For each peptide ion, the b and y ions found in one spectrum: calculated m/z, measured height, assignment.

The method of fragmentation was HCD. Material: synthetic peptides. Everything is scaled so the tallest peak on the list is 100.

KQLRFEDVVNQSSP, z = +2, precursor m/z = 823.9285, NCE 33
116.071 [91] (y1)
203.103 [54] (y2)
290.135 [4] (y3)
459.246 [47] (b7(2+))
508.780 [51] (b8(2+))
526.346 [13] (b4)
558.314 [37] (b9(2+))
615.336 [39] (b10(2+))
679.365 [33] (b11(2+))
722.881 [11] (b12(2+))
766.397 [7] (b13(2+))
802.457 [14] (b6)
917.484 [100] (b7)
1016.552 [66] (b8)
1115.621 [73] (b9)
1229.664 [42] (b10)
1357.722 [8] (b11)

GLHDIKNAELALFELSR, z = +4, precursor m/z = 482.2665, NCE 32
171.113 [1] (b2)
175.119 [19] (y1)
188.121 [3] (y3(2+))
212.103 [1] (b4(2+))
252.642 [1] (y4(2+))
262.151 [34] (y2)
308.172 [10] (b3)
326.177 [10] (y5(2+))
332.692 [1] (b6(2+))
375.235 [86] (y3)
382.719 [1] (y6(2+))
389.714 [2] (b7(2+))
423.199 [13] (b4)
425.233 [7] (b8(2+))
489.754 [17] (b9(2+))
504.278 [100] (y4)
536.283 [17] (b5)
539.301 [1] (y9(2+))
546.296 [26] (b10(2+))
581.814 [44] (b11(2+))
638.356 [10] (b12(2+))
651.346 [58] (y5)
664.378 [3] (b6)
711.891 [1] (b13(2+))
764.430 [7] (y6)
778.421 [3] (b7)
835.467 [1] (y7)
849.458 [6] (b8)
978.500 [6] (b9)
1091.584 [2] (b10)
1162.621 [7] (b11)
1275.706 [1] (b12)

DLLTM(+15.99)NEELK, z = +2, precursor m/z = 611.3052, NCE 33
147.113 [20] (y1)
229.118 [100] (b2)
260.197 [20] (y2)
342.202 [10] (b3)
389.239 [7] (y3)
390.184 [3] (y6(2+))
440.708 [18] (y7(2+))
443.250 [5] (b4)
497.250 [16] (y8(2+))
518.282 [6] (y4)
590.285 [1] (b5)
632.325 [22] (y5)
779.360 [38] (y6)
833.371 [1] (b7)
880.408 [92] (y7)
962.414 [1] (b8)
993.492 [35] (y8)

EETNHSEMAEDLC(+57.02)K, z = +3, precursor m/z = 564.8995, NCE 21
147.113 [11] (y1)
259.092 [8] (b2)
268.131 [3] (y4(2+))
307.143 [13] (y2)
332.652 [7] (y5(2+))
368.171 [26] (y6(2+))
414.162 [5] (b7(2+))
420.228 [16] (y3)
433.691 [31] (y7(2+))
479.682 [4] (b8(2+))
515.201 [3] (b9(2+))
535.254 [60] (y4)
541.728 [2] (y9(2+))
579.722 [2] (b10(2+))
610.258 [5] (y10(2+))
637.236 [1] (b11(2+))
664.297 [100] (y5)
667.279 [13] (y11(2+))
717.803 [52] (y12(2+))
735.334 [90] (y6)
773.793 [1] (b13(2+))
782.324 [5] (y13(2+))
827.317 [4] (b7)
866.375 [30] (y7)
958.357 [4] (b8)
995.417 [2] (y8)